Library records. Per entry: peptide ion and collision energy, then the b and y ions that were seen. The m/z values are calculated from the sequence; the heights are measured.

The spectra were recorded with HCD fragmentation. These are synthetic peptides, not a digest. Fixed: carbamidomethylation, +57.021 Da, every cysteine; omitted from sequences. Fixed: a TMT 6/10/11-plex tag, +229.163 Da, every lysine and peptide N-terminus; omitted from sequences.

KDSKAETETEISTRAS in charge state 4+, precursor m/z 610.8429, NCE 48
106.050 / 10 [y1]
177.087 / 5 [y2]
294.218 / 12 [b1^2]
333.188 / 14 [y3]
351.731 / 100 [b2^2]
395.247 / 15 [b3^2]
406.599 / 16 [b5^3]
434.236 / 31 [y4]
449.613 / 46 [b6^3]
483.296 / 26 [b7^3]
521.268 / 88 [y5]
526.310 / 48 [b8^3]
559.992 / 28 [b9^3]
573.876 / 8 [b4^2]
587.428 / 11 [b1]
603.007 / 29 [b10^3]
634.352 / 74 [y6]
673.916 / 19 [b6^2]
702.455 / 28 [b2]
724.440 / 7 [b7^2]
763.394 / 32 [y7]
788.961 / 24 [b8^2]
789.487 / 20 [b3]
826.439 / 14 [y13^2]
839.485 / 12 [b9^2]
864.442 / 37 [y8]
904.006 / 15 [b10^2]
993.485 / 9 [y9]
1094.532 / 13 [y10]
1223.575 / 13 [y11]

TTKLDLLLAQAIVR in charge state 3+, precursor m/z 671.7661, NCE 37
175.119 / 39 [y1]
395.265 / 6 [b3^2]
509.321 / 100 [b5^2]
565.863 / 17 [b6^2]
622.405 / 28 [b7^2]
657.404 / 28 [y6]
678.947 / 22 [b8^2]
714.466 / 28 [b9^2]
770.488 / 11 [y7]
778.495 / 11 [b10^2]
814.013 / 11 [b11^2]
883.572 / 6 [y8]
996.656 / 17 [y9]

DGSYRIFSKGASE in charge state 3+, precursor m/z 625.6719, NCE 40
148.060 / 29 [y1]
235.092 / 52 [y2]
306.130 / 2 [y3]
345.197 / 85 [b1]
363.151 / 2 [y4]
402.219 / 19 [b2]
404.711 / 82 [b5^2]
461.253 / 20 [b6^2]
489.251 / 95 [b3]
534.300 / 2 [y8^2]
534.787 / 6 [b7^2]
578.303 / 5 [b8^2]
612.351 / 6 [y9^2]
652.314 / 40 [b4]
693.883 / 8 [y10^2]
720.409 / 33 [y5]
737.399 / 6 [y11^2]
765.909 / 100 [y12^2]
807.441 / 51 [y6]
820.962 / 2 [b11^2]
954.509 / 34 [y7]
1067.593 / 18 [y8]
1155.600 / 5 [b8]

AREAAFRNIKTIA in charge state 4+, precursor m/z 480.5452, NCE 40
203.139 / 32 [y2]
229.158 / 100 [b2^2]
293.679 / 44 [b3^2]
301.207 / 32 [b1]
329.198 / 20 [b4^2]
344.536 / 64 [b7^3]
364.716 / 60 [b5^2]
382.551 / 40 [b8^3]
420.245 / 20 [b9^3]
438.250 / 72 [b6^2]
445.277 / 12 [y10^3]
488.291 / 12 [y11^3]
516.301 / 40 [b7^2]
539.331 / 12 [b10^3]
540.325 / 24 [y12^3]
573.014 / 20 [b11^3]
573.323 / 36 [b8^2]
596.374 / 44 [y8^2]
629.865 / 76 [b9^2]
631.893 / 44 [y9^2]
661.445 / 36 [y4]
667.411 / 56 [y10^2]
731.933 / 36 [y11^2]

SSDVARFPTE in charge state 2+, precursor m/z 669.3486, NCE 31
148.060 / 1 [y1]
249.108 / 6 [y2]
317.202 / 15 [b1]
346.161 / 52 [y3]
404.234 / 6 [b2]
423.238 / 67 [b6^2]
493.229 / 21 [y4]
496.772 / 46 [b7^2]
519.261 / 100 [b3]
545.298 / 8 [b8^2]
595.822 / 31 [b9^2]
618.330 / 19 [b4]
649.330 / 4 [y5]
689.367 / 12 [b5]
720.367 / 8 [y6]
819.436 / 77 [y7]
845.468 / 6 [b6]
934.463 / 5 [y8]
992.536 / 2 [b7]
1021.495 / 11 [y9]

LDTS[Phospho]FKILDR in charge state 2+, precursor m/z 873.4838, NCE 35
175.119 / 100 [y1]
290.146 / 9 [y2]
343.254 / 26 [b1]
403.230 / 13 [y3]
458.281 / 78 [b2]
510.824 / 3 [y6^2]
516.314 / 17 [y4]
559.329 / 10 [b3]
644.847 / 3 [y8^2]
786.428 / 8 [b9^2]
1020.640 / 11 [y6]
1456.822 / 5 [b8]

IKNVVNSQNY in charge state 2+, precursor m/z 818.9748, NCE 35
182.081 / 11 [y1]
296.124 / 14 [y2]
343.254 / 15 [b1]
424.183 / 2 [y3]
506.850 / 76 [b5^2]
563.871 / 100 [b6^2]
607.387 / 51 [b7^2]
671.416 / 40 [b8^2]
700.512 / 12 [b2]
728.438 / 33 [b9^2]
814.555 / 32 [b3]
913.624 / 26 [b4]
1012.692 / 18 [b5]
1126.735 / 18 [b6]
1213.767 / 5 [b7]
1341.825 / 2 [b8]

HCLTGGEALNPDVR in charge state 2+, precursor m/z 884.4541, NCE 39
175.119 / 25 [y1]
274.187 / 100 [y2]
367.229 / 24 [b1]
486.267 / 5 [y4]
492.742 / 6 [b7^2]
527.260 / 16 [b2]
528.261 / 9 [b8^2]
600.310 / 2 [y5]
640.344 / 8 [b3]
713.394 / 3 [y6]
741.392 / 4 [b4]
784.431 / 6 [y7]
798.413 / 2 [b5]
855.434 / 2 [b6]
970.495 / 1 [y9]
984.477 / 6 [b7]
1027.517 / 5 [y10]
1055.514 / 5 [b8]
1128.564 / 4 [y11]
1168.598 / 2 [b9]
1241.648 / 2 [y12]
1282.641 / 3 [b10]
1401.679 / 3 [y13]
1494.721 / 1 [b12]

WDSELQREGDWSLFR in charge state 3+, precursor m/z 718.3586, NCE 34
175.119 / 65 [y1]
322.187 / 11 [y2]
416.250 / 11 [b1]
435.271 / 7 [y3]
522.303 / 15 [y4]
531.276 / 44 [b2]
572.801 / 9 [b7^2]
583.291 / 4 [y9^2]
618.308 / 16 [b3]
637.322 / 4 [b8^2]
647.320 / 2 [y10^2]
703.862 / 22 [y11^2]
708.383 / 100 [y5]
723.347 / 96 [b10^2]
747.351 / 71 [b4]
768.384 / 4 [y12^2]
811.900 / 47 [y13^2]
816.386 / 13 [b11^2]
823.410 / 5 [y6]
859.902 / 36 [b12^2]
869.413 / 11 [y14^2]
880.431 / 29 [y7]
916.444 / 18 [b13^2]
988.494 / 9 [b6]
989.978 / 16 [b14^2]
1009.474 / 29 [y8]